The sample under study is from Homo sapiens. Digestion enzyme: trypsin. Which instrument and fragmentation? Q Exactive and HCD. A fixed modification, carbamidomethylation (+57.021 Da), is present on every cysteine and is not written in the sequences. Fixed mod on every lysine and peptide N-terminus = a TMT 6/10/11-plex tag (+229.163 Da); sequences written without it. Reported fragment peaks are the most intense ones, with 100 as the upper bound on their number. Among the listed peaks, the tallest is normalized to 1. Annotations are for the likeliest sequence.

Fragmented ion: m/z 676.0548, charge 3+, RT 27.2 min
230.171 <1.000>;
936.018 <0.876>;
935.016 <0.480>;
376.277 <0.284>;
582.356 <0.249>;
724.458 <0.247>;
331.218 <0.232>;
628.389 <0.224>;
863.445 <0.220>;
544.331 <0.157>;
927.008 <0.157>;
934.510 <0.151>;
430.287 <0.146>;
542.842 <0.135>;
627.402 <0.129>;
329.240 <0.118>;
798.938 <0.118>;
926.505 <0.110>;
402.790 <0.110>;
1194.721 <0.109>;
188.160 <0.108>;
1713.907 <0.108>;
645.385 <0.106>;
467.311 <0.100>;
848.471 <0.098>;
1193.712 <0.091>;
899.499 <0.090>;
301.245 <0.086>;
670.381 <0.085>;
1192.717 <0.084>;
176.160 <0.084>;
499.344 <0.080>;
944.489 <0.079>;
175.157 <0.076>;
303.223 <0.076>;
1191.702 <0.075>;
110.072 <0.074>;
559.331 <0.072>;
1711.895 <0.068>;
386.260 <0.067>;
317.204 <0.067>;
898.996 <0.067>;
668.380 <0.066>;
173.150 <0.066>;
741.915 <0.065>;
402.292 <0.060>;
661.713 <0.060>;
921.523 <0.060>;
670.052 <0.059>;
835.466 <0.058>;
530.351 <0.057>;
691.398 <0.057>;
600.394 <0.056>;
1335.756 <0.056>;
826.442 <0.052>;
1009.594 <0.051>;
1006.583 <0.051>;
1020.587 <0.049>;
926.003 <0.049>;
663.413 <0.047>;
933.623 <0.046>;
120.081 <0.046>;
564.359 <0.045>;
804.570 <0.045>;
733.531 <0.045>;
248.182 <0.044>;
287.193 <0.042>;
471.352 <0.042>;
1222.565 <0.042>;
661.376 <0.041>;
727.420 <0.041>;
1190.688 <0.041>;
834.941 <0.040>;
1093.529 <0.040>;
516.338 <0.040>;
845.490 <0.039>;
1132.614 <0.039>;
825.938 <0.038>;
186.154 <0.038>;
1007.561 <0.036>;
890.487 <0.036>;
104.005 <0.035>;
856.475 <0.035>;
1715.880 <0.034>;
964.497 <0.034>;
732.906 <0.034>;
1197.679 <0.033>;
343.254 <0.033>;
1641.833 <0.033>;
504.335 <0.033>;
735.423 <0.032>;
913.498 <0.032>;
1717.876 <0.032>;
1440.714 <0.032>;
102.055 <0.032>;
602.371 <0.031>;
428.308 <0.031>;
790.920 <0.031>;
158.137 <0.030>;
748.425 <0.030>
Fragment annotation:
- y1 +K, 376.277
- y2 +K, 733.531
- y3 +A, 804.570
- y3²⁺, 402.790
- y4 +E, 933.623
- y4²⁺, 467.311
- y6²⁺ +TE, 582.356
- y8 +GD, 1335.756
- y8²⁺, 668.380
- y9²⁺ +F, 741.915
- y10²⁺ +N, 798.938
- y11²⁺ +V, 848.471
- b1 +T, 331.218
- b2 +V, 430.287
- b3 +N, 544.331
- b4 +F, 691.398
- b5 +G, 748.425
- b6 +D, 863.445
- b7 +T, 964.497
- b8 +E, 1093.529
- b11²⁺ +EAK, 825.938
- y9-H2O²⁺, 732.906
- a1, 303.223
- a2, 402.292
- a3, 516.338
- precursor-H2O³⁺, 670.052
- precursor-NH3³⁺, 670.381
- immonium E, 102.055
- immonium F, 120.081
- whole tag, 230.171
- b11²⁺ M+1, 826.442
Matches:
1. TVNFGDTEEAKK, probability 99%
Modified residues: only the fixed ones; Elemental formula: C81[13C]12H151N18[15N]3O28; Precursor error: +3.7 ppm; Share of listed intensity explained: 39%; Backbone bonds with an ion: 11 of 11; Protein: Alpha-1-antitrypsin (SERPINA1, P01009); Protein's organism: Homo sapiens; Neutral mass: 2025.143 Da; Residues the ladder does not order: none